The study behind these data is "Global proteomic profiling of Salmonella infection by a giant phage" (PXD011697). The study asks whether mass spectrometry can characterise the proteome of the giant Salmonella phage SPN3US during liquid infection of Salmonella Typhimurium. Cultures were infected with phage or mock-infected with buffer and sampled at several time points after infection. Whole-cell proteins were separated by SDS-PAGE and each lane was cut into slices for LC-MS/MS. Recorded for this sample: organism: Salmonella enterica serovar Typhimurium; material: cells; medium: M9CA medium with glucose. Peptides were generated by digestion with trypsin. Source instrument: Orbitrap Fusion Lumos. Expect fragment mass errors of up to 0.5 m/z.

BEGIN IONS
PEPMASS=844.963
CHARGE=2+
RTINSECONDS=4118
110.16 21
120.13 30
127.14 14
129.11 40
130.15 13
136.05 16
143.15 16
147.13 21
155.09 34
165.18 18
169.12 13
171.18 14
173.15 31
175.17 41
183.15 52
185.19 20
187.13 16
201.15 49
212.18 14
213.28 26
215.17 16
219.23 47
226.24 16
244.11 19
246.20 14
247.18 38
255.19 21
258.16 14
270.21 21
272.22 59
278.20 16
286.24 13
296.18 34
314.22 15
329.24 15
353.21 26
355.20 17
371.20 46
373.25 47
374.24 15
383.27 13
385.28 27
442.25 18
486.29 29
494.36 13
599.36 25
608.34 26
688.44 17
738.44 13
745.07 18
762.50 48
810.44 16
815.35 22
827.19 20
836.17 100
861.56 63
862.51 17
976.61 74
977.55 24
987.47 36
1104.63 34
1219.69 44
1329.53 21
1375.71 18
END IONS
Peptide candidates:
1. [Acetyl]-ASLGVDKDVYLTIPR, 85%
2. anything else, 15%
Cleavages seen: 13 of 14 | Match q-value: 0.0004 | Residues the ladder does not order: A1-S2
Peak labels:
836.17,parent-18^2
976.61,y8
861.56,y7
272.22,y2
183.15,b2-18
201.15,b2
762.50,y6
371.20,b4
1219.69,y10
175.17,y1
296.18,b3-18
1104.63,y9
173.15,a2
486.29,y4
385.28,y3
353.21,b4-18
599.36,y5
977.55,y8+i
255.19,y2-17
442.25,a5
1375.71,y12
745.07,y13^2
862.51,y7+i
688.44,y12^2
810.44,b8-18
136.05,Y immonium
314.22,b3
286.24,a3